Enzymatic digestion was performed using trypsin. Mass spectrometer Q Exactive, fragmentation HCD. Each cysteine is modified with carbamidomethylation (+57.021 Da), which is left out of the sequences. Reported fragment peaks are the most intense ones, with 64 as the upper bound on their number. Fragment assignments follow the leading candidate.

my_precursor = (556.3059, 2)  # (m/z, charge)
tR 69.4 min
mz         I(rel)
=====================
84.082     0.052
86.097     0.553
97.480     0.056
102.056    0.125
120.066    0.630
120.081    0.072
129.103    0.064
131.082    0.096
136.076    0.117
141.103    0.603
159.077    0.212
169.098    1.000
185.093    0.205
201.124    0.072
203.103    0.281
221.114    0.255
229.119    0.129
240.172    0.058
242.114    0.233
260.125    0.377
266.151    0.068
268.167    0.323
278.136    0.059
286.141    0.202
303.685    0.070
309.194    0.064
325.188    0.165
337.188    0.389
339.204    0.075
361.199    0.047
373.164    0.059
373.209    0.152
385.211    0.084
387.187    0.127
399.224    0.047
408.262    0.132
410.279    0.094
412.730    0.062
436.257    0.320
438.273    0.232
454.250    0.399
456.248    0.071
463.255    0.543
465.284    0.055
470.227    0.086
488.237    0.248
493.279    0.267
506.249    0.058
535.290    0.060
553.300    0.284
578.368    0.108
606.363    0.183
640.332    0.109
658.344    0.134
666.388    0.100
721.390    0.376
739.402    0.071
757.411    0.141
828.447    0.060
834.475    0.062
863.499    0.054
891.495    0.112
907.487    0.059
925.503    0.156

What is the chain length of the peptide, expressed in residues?
Peptide length = 12 residues.

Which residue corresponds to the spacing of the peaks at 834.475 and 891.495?
The gap equals 57.020 and corresponds to glycine (G), which has a residue mass of 57.021.

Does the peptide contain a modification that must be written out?
None.

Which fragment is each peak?
immonium L/I (86.097); y1-H2O+ (102.056); y1+ (120.066); int GT-CO (131.082); a2+ (141.103); int GT (159.077); b2+ (169.098); int ID-CO (201.124); y2-H2O+ (203.103); y2+ (221.114); int ID (229.119); y3-H2O+ (260.125); b3+ (266.151); int PAV (268.167); y3+ (278.136); int GID (286.141); a4+ (309.194); int PAVG (325.188); b4+ (337.188); int APAV (339.204); y4-H2O+ (373.209); int VGID (385.211); int DLGT (387.187); int GIDL (399.224); a5+ (408.262); b5+ (436.257); int PAVGI (438.273); a6+ (465.284); y5-H2O+ (488.237); b6+ (493.279); y5+ (506.249); int PAVGID (553.300); a7+ (578.368); b7+ (606.363); y7-H2O+ (658.344); b8+ (721.390); y8-H2O+ (757.411); y9-H2O+ (828.447); b9+ (834.475); a10+ (863.499); b10+ (891.495); y10-H2O+ (925.503)

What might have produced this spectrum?
PAPAVGIDLGTT
Probability correct: 99%

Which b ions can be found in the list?
b2, b3, b4, b5, b6, b7, b8, b9 and b10.

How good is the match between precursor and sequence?
Calculated m/z 556.3033 implies an error of +4.6 ppm.

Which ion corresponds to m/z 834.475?
The signal at m/z 834.475 corresponds to b9+, namely the first 9 residues (PAPAVGIDL), charge 1+.

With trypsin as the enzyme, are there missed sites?
Zero.